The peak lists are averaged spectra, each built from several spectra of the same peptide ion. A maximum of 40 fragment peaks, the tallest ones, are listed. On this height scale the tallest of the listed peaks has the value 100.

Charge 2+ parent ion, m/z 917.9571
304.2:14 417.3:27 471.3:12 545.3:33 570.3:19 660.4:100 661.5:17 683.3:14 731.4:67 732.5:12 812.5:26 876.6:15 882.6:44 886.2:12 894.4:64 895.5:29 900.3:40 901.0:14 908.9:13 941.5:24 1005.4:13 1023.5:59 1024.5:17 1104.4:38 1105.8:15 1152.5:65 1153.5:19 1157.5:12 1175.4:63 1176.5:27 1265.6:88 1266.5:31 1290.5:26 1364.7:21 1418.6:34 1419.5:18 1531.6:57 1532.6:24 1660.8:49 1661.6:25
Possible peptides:
* LDELVLEEYADQLER (high, 99%)
Modified residues: none
Elemental formula: C80H127N19O30
Monoisotopic mass: 1833.8996 Da
Share of listed intensity explained: 74%
Bonds covered: 11 of 14
Protein: Transcription elongation factor spt6 (spt6, Q09915)
Position in protein: 985-999
Organism: Schizosaccharomyces pombe
Residues whose order the peaks leave open: L1-L4
Ions assigned: 304.2: y2; 417.3: y3; 471.3: b4; 545.3: y4; 570.3: b5; 660.4: y5; 661.5: y5 M+1; 683.3: b6; 731.4: y6; 732.5: y6 M+1; 812.5: b7; 894.4: y7; 895.5: y7 M+1; 908.9: precursor-H2O 2+; 941.5: b8; 1005.4: y8-H2O; 1023.5: y8; 1024.5: y8 M+1; 1104.4: b9; 1152.5: y9; 1153.5: y9 M+1; 1157.5: b10-H2O; 1265.6: y10; 1266.5: y10 M+1; 1290.5: b11; 1364.7: y11; 1418.6: b12; 1419.5: b12 M+1; 1660.8: b14

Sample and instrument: The sample was taken from Schizosaccharomyces pombe. Fragmentation was done with CID. Fragment m/z values are accurate only to about 0.5.